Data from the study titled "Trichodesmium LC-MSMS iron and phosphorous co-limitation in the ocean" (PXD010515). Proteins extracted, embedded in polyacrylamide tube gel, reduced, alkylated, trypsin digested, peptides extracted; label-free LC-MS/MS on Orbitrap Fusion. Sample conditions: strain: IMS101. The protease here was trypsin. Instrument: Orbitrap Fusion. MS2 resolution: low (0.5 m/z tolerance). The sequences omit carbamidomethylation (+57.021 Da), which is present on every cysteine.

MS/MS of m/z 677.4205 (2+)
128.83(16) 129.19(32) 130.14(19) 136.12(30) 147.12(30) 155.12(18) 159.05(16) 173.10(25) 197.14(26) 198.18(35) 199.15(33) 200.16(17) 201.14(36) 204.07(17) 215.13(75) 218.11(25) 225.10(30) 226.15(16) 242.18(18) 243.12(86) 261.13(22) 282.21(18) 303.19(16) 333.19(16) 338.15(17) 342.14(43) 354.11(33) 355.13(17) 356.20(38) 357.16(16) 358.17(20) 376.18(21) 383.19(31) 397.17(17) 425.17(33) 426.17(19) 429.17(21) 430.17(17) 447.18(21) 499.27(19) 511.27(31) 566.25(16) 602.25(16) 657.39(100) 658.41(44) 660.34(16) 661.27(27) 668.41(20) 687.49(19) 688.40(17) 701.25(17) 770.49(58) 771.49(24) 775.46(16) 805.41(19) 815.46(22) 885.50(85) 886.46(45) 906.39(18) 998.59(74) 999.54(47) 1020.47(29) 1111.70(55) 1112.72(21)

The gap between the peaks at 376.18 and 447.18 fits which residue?
The observed gap, 71.00, agrees with the residue mass of alanine (A), 71.04.

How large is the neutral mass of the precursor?
A neutral mass of 1352.826 Da follows from (m/z − 1.00728) × 2.

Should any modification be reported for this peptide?
Nope.

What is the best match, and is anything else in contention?
EIIIDLPLATKK
Confidence in the match: 0.99
Also possible: n/a

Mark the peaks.
ion	m/z
y1	147.12
y3	376.18
y4	447.18
y6	657.39
y7	770.49
y8	885.50
y9	998.59
y10	1111.70
b2	243.12
b3	356.20
b2-H2O	225.10
b3-H2O	338.15
b5-H2O	566.25
a2	215.13
precursor-H2O++	668.41
y6 M+1	658.41
y7 M+1	771.49
y8 M+1	886.46
y9 M+1	999.54
y10 M+1	1112.72